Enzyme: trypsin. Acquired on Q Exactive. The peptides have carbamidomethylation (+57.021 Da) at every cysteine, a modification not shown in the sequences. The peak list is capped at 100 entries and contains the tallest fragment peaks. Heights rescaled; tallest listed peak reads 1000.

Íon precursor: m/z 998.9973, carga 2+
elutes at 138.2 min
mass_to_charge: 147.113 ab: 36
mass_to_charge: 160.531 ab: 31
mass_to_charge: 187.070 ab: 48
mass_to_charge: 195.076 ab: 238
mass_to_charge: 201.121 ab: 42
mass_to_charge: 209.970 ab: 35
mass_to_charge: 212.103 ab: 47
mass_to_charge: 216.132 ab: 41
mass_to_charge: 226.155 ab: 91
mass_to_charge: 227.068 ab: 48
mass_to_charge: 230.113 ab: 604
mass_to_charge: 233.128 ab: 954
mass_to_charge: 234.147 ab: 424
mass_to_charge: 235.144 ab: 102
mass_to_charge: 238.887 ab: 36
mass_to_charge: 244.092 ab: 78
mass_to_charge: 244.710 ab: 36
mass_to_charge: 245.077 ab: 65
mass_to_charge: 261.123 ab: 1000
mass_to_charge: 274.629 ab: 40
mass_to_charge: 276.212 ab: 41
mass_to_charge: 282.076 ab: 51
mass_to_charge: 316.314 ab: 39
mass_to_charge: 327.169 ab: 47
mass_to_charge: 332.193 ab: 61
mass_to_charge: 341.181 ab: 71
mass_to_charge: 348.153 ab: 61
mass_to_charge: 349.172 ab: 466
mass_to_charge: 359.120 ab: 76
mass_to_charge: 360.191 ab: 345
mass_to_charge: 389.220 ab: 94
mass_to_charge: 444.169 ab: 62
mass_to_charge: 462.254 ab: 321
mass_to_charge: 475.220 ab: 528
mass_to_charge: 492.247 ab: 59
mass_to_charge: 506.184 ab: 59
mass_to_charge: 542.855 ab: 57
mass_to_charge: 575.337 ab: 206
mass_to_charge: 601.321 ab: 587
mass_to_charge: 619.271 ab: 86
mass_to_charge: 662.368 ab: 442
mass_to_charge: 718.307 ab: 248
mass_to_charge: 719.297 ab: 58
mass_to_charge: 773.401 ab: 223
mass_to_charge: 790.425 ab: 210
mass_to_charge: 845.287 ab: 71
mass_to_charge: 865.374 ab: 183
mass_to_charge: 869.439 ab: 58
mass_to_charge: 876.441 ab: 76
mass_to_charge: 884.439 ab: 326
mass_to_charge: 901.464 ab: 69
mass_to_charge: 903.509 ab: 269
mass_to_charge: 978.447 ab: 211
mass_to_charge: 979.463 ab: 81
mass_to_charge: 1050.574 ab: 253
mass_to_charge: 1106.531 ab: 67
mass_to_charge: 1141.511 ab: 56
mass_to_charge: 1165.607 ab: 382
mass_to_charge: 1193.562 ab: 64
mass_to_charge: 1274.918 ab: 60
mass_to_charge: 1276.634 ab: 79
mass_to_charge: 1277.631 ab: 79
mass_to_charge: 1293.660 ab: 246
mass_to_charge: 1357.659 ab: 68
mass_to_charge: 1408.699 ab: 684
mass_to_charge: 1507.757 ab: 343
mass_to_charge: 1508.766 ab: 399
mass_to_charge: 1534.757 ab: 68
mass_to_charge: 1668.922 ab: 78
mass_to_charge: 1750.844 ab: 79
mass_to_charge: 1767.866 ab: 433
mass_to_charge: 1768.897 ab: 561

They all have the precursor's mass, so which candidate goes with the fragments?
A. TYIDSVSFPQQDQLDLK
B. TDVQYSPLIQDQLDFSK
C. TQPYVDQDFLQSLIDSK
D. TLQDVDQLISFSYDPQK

Option C.

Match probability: 99%
Peaks accounted for:
147.113	y(1)
201.121	int SL
212.103	b(2)-H2O
216.132	y(2)-H2O
230.113	b(2)
233.128	int PY-CO
234.147	y(2)
244.092	int DQ
261.123	int PY
327.169	b(3)
349.172	y(3)
359.120	int DQD
360.191	int PYV
389.220	int FLQ
462.254	y(4)
475.220	int PYVD
506.184	int DQDF
575.337	y(5)
662.368	y(6)
773.401	y(7)-NH3
790.425	y(7)
884.439	y(15)++
903.509	y(8)
1050.574	y(9)
1165.607	y(10)
1276.634	y(11)-NH3
1277.631	y(11)-NH3 isotope
1293.660	y(11)
1408.699	y(12)
1507.757	y(13)
1508.766	y(13) isotope
1750.844	y(15)-NH3
1767.866	y(15)